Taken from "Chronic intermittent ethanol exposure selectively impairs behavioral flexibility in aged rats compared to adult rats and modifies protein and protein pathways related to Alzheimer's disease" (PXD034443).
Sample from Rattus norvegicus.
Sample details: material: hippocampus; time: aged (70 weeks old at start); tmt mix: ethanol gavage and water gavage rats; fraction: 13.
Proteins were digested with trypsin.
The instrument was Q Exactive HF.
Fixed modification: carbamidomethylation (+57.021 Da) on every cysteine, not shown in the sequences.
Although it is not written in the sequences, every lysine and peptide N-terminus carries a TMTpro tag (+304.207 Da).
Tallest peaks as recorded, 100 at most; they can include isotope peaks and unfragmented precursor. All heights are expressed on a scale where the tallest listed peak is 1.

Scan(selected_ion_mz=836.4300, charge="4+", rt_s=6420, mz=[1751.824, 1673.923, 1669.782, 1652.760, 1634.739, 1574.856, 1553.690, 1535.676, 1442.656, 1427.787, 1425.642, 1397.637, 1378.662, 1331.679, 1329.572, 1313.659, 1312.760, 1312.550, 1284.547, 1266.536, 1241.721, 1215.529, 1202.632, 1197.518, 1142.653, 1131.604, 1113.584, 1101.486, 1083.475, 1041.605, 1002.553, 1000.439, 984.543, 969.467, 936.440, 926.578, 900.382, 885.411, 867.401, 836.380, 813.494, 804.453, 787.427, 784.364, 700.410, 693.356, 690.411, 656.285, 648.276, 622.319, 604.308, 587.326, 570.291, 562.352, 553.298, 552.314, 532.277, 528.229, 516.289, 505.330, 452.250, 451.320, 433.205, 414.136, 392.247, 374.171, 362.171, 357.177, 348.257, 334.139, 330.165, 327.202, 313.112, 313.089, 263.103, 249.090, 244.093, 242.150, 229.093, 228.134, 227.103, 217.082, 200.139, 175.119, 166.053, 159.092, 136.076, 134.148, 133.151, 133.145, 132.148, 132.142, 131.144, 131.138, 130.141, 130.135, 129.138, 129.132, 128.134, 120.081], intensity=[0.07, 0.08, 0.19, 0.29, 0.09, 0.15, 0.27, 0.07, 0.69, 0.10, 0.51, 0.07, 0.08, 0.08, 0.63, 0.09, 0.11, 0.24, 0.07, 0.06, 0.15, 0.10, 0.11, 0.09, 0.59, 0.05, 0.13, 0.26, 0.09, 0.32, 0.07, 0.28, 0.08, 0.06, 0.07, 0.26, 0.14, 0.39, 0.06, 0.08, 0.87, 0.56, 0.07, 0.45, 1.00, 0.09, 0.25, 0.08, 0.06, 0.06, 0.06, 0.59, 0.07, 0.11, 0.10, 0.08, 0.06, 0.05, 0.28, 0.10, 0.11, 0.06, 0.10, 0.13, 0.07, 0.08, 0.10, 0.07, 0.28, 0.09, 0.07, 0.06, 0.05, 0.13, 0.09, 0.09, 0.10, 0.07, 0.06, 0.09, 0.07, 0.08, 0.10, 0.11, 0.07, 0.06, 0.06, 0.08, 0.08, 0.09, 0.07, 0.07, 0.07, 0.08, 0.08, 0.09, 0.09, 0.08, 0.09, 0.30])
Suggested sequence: M[+15.9949]TCATDTNNIQVVFDAVTDIIIANNLR - confident, 99%
PTMs: oxidation on M1
Formula: C136[13C]7H237N37[15N]2O48S2
Matched intensity: 73%
Backbone bonds with an ion: 22 of 26
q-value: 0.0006
Protein: Guanine nucleotide-binding protein G(o) subunit alpha (Gnao1, P59215)
Species: Rattus norvegicus
Observed mass: 3341.691 Da
Peptide ends: one end was not made by the enzyme
Fragment annotation:
imm. F	120.08
reporter ion	128.13
reporter ion	129.13
reporter ion	129.14
reporter ion	130.14
reporter ion	130.14
reporter ion	131.14
reporter ion	131.14
reporter ion	132.14
reporter ion	132.15
reporter ion	133.15
reporter ion	133.15
reporter ion	134.15
y1+	175.12
int NI-CO	200.14
int TD	217.08
int NI	228.13
int NN	229.09
int IQ	242.15
int FD	263.10
int QVV	327.20
int TDI	330.17
int FDA	334.14
int VFD	362.17
int VFDA	433.21
b1+	452.25
y4+	516.29
b2+	553.30
y5+	587.33
y6+	700.41
b4+	784.36
y7+	813.49
b5-H2O+	867.40
b5+	885.41
y8+	926.58
b6-CH4SO+	936.44
b6+	1000.44
y9+	1041.61
b7-H2O+	1083.48
b7+	1101.49
y10+	1142.65
b8-H2O+	1197.52
b8+	1215.53
y11+	1241.72
b9-NH3+	1312.55
y12+	1312.76
b9+	1329.57
b10-CH4SO+	1378.66
b10-NH3+	1425.64
y13+	1427.79
b10+	1442.66
b11-NH3+	1553.69
y14+	1574.86
b12-NH3+	1652.76
b12+	1669.78
y15+	1673.92
b13-NH3+	1751.82